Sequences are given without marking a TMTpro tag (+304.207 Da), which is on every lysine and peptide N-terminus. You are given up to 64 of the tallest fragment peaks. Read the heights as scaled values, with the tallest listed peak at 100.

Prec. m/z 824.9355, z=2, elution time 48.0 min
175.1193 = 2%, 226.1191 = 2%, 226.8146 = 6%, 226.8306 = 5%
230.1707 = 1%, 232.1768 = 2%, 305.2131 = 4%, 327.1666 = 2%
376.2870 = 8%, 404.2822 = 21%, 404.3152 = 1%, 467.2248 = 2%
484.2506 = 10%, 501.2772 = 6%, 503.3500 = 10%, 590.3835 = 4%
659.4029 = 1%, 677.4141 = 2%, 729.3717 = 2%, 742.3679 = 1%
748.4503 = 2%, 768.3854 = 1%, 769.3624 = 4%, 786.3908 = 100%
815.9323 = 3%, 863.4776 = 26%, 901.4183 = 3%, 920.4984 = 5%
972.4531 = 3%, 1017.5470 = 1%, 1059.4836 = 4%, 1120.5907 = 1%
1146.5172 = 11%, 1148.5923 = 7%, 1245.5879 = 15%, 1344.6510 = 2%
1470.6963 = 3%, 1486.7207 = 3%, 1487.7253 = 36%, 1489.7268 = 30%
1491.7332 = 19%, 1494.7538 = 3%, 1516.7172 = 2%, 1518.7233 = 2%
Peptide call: VVSSADGPMPQTR, 99%
Mods: only the fixed ones; Chemical formula: C63[13C]7H118N18[15N]2O23S; Precursor error: -0.6 ppm; Share of listed intensity explained: 69%; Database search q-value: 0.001; Source protein: Elongation factor Tu (tuf, Q6MJ00); Residues: 105-117; Protein's organism: Bdellovibrio bacteriovorus; Measured neutral mass: 1647.856 Da; Residues whose order the peaks leave open: P10-T12
Ion assignments:
ion	m/z
y1	175.1193
PQ internal	226.1191
intact tag	305.2131
PQT internal	327.1666
a1	376.2870
b1	404.2822
y4-NH3	484.2506
y4	501.2772
b2	503.3500
b3	590.3835
b4-H2O	659.4029
b4	677.4141
y6	729.3717
b5	748.4503
y7-H2O	768.3854
y7-NH3	769.3624
y7	786.3908
p-H2O^2+	815.9323
b6	863.4776
y8	901.4183
b7	920.4984
y9	972.4531
b8	1017.5470
y10	1059.4836
a9	1120.5907
y11	1146.5172
b9	1148.5923
y12	1245.5879

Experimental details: Protease: trypsin. The spectra were recorded on Orbitrap Fusion Lumos.